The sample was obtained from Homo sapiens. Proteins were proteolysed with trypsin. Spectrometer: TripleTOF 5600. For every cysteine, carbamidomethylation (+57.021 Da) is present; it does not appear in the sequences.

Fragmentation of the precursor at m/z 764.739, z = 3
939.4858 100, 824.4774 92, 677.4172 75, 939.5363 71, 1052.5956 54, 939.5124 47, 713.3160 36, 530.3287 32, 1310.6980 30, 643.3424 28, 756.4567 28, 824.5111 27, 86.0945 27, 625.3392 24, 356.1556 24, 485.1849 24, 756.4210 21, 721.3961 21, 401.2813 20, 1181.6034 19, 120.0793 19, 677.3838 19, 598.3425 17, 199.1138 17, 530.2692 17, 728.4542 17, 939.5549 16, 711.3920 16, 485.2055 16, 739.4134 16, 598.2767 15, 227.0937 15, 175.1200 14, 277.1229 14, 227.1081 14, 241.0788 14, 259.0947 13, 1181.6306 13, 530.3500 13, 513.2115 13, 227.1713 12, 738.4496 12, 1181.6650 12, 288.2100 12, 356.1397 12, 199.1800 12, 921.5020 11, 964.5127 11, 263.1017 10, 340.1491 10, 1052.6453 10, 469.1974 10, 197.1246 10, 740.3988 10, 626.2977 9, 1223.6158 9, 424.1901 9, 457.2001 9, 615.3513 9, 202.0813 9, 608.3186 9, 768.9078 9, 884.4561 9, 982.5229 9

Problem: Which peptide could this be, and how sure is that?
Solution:
  ILTNSNLPEEELDFFEILR, confident

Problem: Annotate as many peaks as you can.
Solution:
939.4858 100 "y7", 824.4774 92 "y6", 677.4172 75 "?", 939.5363 71 "?", 1052.5956 54 "y8", 939.5124 47 "?", 713.3160 36 "?", 530.3287 32 "y4", 1310.6980 30 "?", 643.3424 28 "b6", 756.4567 28 "?", 824.5111 27 "?", 86.0945 27 "L/I immonium", 625.3392 24 "b6-H2O", 356.1556 24 "?", 485.1849 24 "?", 756.4210 21 "b7", 721.3961 21 "?", 401.2813 20 "y3", 1181.6034 19 "?", 120.0793 19 "F immonium", 677.3838 19 "?", 598.3425 17 "?", 199.1138 17 "?", 530.2692 17 "?", 728.4542 17 "?", 939.5549 16 "?", 711.3920 16 "?", 485.2055 16 "?", 739.4134 16 "?", 598.2767 15 "internal-PEEEL", 227.0937 15 "?", 175.1200 14 "y1", 277.1229 14 "?", 227.1081 14 "?", 241.0788 14 "?", 259.0947 13 "?", 1181.6306 13 "y9", 530.3500 13 "?", 513.2115 13 "?", 227.1713 12 "b2", 738.4496 12 "?", 1181.6650 12 "?", 288.2100 12 "?", 356.1397 12 "?", 199.1800 12 "a2", 921.5020 11 "?", 964.5127 11 "b9-H2O", 263.1017 10 "?", 340.1491 10 "?", 1052.6453 10 "?", 469.1974 10 "?", 197.1246 10 "?", 740.3988 10 "?", 626.2977 9 "?", 1223.6158 9 "?", 424.1901 9 "internal-FFE", 457.2001 9 "?", 615.3513 9 "a6", 202.0813 9 "?", 608.3186 9 "?", 768.9078 9 "?", 884.4561 9 "?", 982.5229 9 "b9"

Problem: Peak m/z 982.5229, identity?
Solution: m/z 982.5229 is assigned as b9, that is, the first 9 residues (ILTNSNLPE), charge 1+.